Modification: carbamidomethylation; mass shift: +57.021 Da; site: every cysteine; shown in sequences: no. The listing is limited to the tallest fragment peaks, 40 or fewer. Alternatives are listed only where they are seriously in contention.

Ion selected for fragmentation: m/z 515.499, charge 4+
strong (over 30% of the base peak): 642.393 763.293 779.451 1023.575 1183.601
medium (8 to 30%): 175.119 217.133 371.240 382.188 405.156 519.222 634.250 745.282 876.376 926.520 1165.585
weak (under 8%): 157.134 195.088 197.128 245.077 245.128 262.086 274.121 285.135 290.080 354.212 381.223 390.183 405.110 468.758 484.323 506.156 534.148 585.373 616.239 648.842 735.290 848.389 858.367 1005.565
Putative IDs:
- KTCEDELCPFHGTLPVR (99%)
Intensity explained: 98%
Protein match: Small ribosomal subunit protein uS17 (rps17p, A0A060HH64)
Position in protein: 14-30
Organism: Nitrososphaera viennensis
Order not shown by the fragments: K1-C3, P15-V16
Annotation: y1 (175.119); internal HG (195.088); internal PV (197.128); internal PF-CO (217.133); internal ED (245.077); internal PF (245.128); internal TC (262.086); internal LC (274.121); internal FH (285.135); internal CE (290.080); y3-NH3 (354.212); y3 (371.240); y7-H2O^2 (381.223); internal PFH (382.188); b3 (390.183); internal CED (405.110); internal CPF (405.156); y4 (484.323); internal TCED (506.156); b4 (519.222); internal CEDE (534.148); y5 (585.373); b5-H2O (616.239); b5 (634.250); y6 (642.393); y11^2 (648.842); b6-H2O (745.282); b6 (763.293); y7 (779.451); b7-H2O (858.367); b7 (876.376); y8 (926.520); y9-H2O (1005.565); y9 (1023.575); y10-H2O (1165.585); y10 (1183.601)

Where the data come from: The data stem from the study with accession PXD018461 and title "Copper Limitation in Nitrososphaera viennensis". organism=Nitrososphaera viennensis EN76. The sample: strain: EN76; material: cells; treatment: copper limitation (TETA chelator); time: 13 days; extract: TRIzol protein extract. Digested with trypsin. MS instrument: Q Exactive Plus. Where isotope peaks gave a fragment's charge, it was converted to its singly charged m/z.